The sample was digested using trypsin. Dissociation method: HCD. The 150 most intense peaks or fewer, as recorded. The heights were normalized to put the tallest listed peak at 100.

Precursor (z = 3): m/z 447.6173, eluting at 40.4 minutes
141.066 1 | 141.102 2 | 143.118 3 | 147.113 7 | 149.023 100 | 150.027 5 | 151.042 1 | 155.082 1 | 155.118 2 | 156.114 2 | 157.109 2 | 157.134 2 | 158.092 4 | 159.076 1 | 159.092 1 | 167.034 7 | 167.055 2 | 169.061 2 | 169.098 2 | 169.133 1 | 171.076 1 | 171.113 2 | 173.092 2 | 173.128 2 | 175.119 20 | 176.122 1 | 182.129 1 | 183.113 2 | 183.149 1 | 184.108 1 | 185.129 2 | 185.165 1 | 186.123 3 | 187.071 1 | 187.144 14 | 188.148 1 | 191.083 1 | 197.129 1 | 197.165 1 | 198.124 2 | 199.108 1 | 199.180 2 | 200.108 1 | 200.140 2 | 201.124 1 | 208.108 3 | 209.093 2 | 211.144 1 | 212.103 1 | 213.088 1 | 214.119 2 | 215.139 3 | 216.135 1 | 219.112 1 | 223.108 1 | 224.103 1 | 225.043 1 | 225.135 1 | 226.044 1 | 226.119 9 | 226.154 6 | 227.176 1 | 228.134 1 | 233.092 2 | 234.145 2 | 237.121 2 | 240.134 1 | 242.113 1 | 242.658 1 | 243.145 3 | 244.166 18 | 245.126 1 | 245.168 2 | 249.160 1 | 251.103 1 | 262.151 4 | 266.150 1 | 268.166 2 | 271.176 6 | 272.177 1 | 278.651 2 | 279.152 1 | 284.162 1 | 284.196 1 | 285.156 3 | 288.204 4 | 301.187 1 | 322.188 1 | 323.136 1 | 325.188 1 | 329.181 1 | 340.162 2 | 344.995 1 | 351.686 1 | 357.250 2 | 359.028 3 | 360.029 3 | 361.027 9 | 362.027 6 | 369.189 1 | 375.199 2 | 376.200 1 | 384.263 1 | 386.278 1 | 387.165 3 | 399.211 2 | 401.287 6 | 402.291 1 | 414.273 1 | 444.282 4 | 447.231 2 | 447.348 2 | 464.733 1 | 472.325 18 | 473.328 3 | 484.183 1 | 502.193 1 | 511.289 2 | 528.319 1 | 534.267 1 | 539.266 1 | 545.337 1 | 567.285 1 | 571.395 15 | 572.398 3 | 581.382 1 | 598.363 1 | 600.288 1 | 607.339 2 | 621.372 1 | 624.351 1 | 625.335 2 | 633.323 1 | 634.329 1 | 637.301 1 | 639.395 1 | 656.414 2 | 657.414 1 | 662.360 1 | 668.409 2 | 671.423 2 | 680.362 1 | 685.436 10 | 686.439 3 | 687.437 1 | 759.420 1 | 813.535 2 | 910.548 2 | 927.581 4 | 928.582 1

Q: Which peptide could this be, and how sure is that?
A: KATINKNVAILR - near certain

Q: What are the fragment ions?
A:
y1-H2O: 157.11
y1-NH3: 158.09
y1: 175.12
y1 13C: 176.12
b2-H2O: 182.13
b2-NH3: 183.11
b2: 200.14
y2-NH3: 271.18
y2-NH3 13C: 272.18
b3-NH3: 284.16
int. VAI: 284.20
int. NVA: 285.16
y2: 288.20
b3: 301.19
int. TIN: 329.18
y3-NH3: 384.26
a4: 386.28
y3: 401.29
y3 13C: 402.29
b4: 414.27
y4: 472.33
y4 13C: 473.33
b5-NH3: 511.29
b5: 528.32
y5: 571.40
y5 13C: 572.40
y11-NH3++: 598.36
b6: 656.41
b6 13C: 657.41
y6-NH3: 668.41
y6: 685.44
y6 13C: 686.44
y6 13C2: 687.44
y7: 813.54
y8-NH3: 910.55
y8: 927.58
y8 13C: 928.58

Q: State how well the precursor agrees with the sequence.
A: Expected m/z 447.6173; deviation +0.1 ppm.

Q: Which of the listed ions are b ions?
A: b2, b3, b4, b5 and b6.

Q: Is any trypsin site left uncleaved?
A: Yes, 2: after K1 and K6.

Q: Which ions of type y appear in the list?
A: y1, y2, y3, y4, y5, y6, y7 and y8.